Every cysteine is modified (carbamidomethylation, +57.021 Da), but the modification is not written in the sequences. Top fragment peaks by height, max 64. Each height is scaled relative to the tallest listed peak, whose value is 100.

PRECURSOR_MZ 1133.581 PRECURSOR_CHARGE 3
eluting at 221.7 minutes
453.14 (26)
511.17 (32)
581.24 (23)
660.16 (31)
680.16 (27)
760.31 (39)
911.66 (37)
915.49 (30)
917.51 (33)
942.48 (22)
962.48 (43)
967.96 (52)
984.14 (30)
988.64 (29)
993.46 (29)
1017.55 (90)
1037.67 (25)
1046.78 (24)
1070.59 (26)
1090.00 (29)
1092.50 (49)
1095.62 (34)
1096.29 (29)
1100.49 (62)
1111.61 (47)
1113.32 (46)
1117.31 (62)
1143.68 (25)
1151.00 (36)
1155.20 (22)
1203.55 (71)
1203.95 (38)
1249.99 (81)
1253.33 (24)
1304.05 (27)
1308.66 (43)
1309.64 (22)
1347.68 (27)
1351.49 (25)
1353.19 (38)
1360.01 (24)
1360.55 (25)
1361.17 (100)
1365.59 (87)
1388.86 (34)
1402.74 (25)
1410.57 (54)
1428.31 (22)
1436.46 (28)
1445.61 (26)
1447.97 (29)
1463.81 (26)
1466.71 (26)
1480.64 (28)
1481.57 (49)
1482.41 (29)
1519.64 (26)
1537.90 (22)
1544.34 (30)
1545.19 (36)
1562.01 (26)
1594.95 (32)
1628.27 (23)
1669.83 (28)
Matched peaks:
1017.55	b19(2+)
1365.59	y13
1203.55	b23(2+)
1092.50	y10
1308.66	y12
1095.62	y30(3+)
511.17	b10(2+)
993.46	y9
1480.64	b29(2+)
1436.46	b28-H2O(2+)
680.16	y6
1347.68	y13-H2O or a13
1519.64	y15-H2O
1466.71	y14
1445.61	b28(2+)
1360.55	b26(2+)
581.24	y5
1537.90	y15
1309.64	y12 iso1
Leading candidate: GGYVLKDCAGQPELIFIATGSEVELAVAAYEK (0.90)
Elemental formula: C153H240N36O49S; Calculated mass: 3397.7116 Da; Matched intensity: 31%; Cleavages seen: 12 of 31; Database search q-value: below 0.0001; Protein: Transketolase 1 (tktA, P27302); Protein positions: 539-570; Neutral mass: 3397.721 Da; Stretches of unproven order: Y3-G10, Q11-I17, S21-E22, E24-A26, Y30-K32

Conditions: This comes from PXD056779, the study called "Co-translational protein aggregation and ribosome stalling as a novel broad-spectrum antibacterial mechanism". Sample from Escherichia coli. Sample conditions: material: cells. Digest: trypsin. Which instrument? LTQ Orbitrap Elite. Fragment m/z values are accurate only to about 0.5.